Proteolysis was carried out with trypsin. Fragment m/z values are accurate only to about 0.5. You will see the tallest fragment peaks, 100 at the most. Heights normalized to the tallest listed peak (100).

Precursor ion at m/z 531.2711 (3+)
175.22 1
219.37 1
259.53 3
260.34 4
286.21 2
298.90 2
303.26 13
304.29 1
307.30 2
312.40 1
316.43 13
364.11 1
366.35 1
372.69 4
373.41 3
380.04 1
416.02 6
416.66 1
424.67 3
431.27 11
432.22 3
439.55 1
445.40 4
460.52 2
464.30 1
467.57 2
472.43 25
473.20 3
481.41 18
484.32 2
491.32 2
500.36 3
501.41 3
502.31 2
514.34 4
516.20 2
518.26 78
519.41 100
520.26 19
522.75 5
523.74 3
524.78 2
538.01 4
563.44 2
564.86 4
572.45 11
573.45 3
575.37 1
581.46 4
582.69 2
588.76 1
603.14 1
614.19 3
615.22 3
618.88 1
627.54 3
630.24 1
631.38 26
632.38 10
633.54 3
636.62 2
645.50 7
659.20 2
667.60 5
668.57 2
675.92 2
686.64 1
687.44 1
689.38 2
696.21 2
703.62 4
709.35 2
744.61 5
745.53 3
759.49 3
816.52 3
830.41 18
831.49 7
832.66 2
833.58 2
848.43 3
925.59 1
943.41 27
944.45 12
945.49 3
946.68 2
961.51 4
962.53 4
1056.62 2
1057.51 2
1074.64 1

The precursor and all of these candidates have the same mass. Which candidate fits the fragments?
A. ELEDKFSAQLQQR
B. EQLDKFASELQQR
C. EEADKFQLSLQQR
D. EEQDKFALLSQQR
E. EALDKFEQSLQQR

EEQDKFALLSQQR, listed as D. Matches among the b and y ions: 12 for A, 15 for B, 19 for C, 23 for D and 17 for E.

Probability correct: 90%
Peak identities: y2 at 303.26 | y5^2 at 316.43 | y6^2 at 372.69 | y3 at 431.27 | y3+i at 432.22 | b8-H2O^2 at 472.43 | b8^2 at 481.41 | y4-H2O at 500.36 | y4 at 518.26 | b9^2 at 538.01 | b10-H2O^2 at 572.45 | b10^2 at 581.46 | y5 at 631.38 | y5+i at 632.38 | b11^2 at 645.50 | y11^2 at 667.60 | y6 at 744.61 | y6+i at 745.53 | b7-H2O at 830.41 | b7-H2O+i at 831.49 | b7 at 848.43 | b8-H2O at 943.41 | b8-H2O+i at 944.45 | b8 at 961.51 | b9-NH3 at 1057.51